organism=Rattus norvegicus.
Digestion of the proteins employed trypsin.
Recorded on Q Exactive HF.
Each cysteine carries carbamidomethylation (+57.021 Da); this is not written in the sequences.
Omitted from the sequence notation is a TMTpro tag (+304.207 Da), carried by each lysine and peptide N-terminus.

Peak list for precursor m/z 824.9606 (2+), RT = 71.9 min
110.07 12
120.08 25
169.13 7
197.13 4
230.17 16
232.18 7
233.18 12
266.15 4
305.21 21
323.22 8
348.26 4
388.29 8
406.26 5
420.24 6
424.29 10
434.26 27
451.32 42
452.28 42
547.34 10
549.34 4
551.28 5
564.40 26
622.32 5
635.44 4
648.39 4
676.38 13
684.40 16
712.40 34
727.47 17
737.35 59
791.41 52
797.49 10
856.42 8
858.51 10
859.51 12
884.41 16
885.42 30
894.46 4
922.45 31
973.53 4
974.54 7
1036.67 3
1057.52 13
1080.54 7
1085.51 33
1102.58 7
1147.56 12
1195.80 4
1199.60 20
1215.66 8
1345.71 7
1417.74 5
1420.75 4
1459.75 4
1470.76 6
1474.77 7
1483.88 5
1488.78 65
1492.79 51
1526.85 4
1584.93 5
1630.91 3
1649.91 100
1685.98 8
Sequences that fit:
#1 ELEDMYLK - 0.99
Modified residues: only the fixed ones | Elemental formula: C62[13C]14H123N11[15N]4O22S | Monoisotopic mass: 1647.9039 Da | Backbone bonds with an ion: 7 of 7 | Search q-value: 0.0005 | Protein: Switching B-cell complex subunit SWAP70 (Swap70, D3ZRE7) | Residues: 457-464 | Protein's organism: Rattus norvegicus | Order not shown by the fragments: none
What each peak is:
mz,ion
305.21,whole tag
406.26,a1
434.26,b1
451.32,y1
547.34,b2
564.40,y2
648.39,a3
676.38,b3
727.47,y3
791.41,b4
858.51,y4
894.46,a5
922.45,b5
973.53,y5
1057.52,a6
1085.51,b6
1102.58,y6
1215.66,y7